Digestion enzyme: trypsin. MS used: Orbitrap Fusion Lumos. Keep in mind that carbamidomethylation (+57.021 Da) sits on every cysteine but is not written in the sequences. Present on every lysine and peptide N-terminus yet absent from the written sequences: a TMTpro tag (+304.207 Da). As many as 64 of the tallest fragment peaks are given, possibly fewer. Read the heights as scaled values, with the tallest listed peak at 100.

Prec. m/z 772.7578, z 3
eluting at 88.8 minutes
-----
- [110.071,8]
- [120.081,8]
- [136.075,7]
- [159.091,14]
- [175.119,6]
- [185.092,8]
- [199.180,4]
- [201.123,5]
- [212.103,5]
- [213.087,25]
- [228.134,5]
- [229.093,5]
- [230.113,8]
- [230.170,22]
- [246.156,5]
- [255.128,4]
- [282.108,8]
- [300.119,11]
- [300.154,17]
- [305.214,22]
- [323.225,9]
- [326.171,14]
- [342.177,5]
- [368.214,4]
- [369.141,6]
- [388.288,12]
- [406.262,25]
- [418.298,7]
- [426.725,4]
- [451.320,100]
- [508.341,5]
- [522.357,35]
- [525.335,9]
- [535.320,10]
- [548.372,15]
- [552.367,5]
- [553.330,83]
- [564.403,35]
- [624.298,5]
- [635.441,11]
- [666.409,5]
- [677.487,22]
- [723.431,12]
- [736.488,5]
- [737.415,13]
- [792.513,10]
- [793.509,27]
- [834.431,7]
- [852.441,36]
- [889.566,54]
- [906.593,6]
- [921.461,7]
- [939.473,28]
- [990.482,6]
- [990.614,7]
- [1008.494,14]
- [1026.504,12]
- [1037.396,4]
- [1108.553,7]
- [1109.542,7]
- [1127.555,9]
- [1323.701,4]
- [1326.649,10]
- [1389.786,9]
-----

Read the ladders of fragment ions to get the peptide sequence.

The precursor at m/z 772.7578, charge 3+, has a neutral mass of 2315.252 Da.

y series, C-terminal residue first, counted from water plus a proton (19.018):
y1 451.320: +432.302 = K(+304.21)
y2 564.403: +113.083 = L/I
y3 677.487: +113.084 = L/I
y4 792.513: +115.026 = D
y5 889.566: +97.053 = P
y6 990.614: +101.048 = T
Interval from the last y ion to the full peptide (MH+): 1325.64 = residues left unassigned

b series from the N-terminal end, starting value H+ (1.007):
b1 406.262: +405.255 = T with the terminal +304.21
b2 553.330: +147.068 = F
b4 737.415: +184.085 = a gap that could be P + S
b5 852.441: +115.026 = D
b6 939.473: +87.032 = S
b7 1026.504: +87.031 = S
b8 1127.555: +101.051 = T
b10 1326.649: +199.094 = a gap that could be A + Q

Result: TF<gap 184.085>DSST<gap 199.094>TPDLLK, incomplete where a mass is shown. L is written for L/I.

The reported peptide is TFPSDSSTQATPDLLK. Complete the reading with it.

184.085 Da is PS, whose residues add up to 184.085.
199.094 Da is QA, whose residues add up to 199.096.
Its calculated mass is 2315.251 Da, and the precursor gives 2315.252.

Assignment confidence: 0.99
Peak identities: F immonium 120.081; internal PS 185.092; internal TQ-H2O 212.103; internal PD 213.087; internal TQ 230.113; internal PSD-H2O 282.108; internal PSD 300.119; whole tag 305.214; internal PDL 326.171; b1 406.262; y1 451.320; a2 525.335; b2-H2O 535.320; b2 553.330; y2 564.403; y3 677.487; b4 737.415; y4 792.513; b5-H2O 834.431; b5 852.441; y5 889.566; b6-H2O 921.461; b6 939.473; y6 990.614; b7-H2O 1008.494; b7 1026.504; b8-H2O 1109.542; b8 1127.555; b10 1326.649